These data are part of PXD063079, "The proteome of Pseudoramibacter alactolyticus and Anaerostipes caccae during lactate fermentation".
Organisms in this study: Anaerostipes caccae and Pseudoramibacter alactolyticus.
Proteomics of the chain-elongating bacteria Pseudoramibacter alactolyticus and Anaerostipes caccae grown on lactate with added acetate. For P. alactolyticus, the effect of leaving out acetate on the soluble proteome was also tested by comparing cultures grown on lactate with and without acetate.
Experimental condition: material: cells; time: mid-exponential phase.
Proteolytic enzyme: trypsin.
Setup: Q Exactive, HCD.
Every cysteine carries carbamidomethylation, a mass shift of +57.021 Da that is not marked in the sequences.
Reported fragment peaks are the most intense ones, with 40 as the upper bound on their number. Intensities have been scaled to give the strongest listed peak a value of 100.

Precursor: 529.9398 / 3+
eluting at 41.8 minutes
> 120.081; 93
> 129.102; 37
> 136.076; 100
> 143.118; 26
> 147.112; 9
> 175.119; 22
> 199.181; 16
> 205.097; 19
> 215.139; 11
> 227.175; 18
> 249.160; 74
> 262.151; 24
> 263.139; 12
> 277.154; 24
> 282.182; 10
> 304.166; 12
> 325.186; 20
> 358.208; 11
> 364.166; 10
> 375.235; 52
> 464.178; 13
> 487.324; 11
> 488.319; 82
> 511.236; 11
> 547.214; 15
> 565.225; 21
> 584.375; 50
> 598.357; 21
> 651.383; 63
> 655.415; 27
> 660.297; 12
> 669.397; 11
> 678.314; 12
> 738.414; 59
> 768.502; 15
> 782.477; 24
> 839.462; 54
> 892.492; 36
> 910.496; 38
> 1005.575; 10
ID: FGGSDTLATSYILSR - confident, 99%
Modifications: none; Intensity explained: 74%; Bond coverage: 11 of 14; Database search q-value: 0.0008
Ions assigned: 175.119 -> y1 +R, 262.151 -> y2 +S, 375.235 -> y3 +L, 488.319 -> y4 +I, 651.383 -> y5 +Y, 738.414 -> y6 +S, 839.462 -> y7 +T, 910.496 -> y8 +A, 205.097 -> b2 +FG, 464.178 -> b5 +GSD, 565.225 -> b6 +T, 678.314 -> b7 +L, 358.208 -> y3-NH3, 892.492 -> y8-H2O, 1005.575 -> y9-H2O, 547.214 -> b6-H2O, 660.297 -> b7-H2O, 199.181 -> internal IL-CO, 215.139 -> internal TL, 227.175 -> internal IL, 249.160 -> internal YI-CO, 277.154 -> internal YI, 120.081 -> imm. F, 136.076 -> imm. Y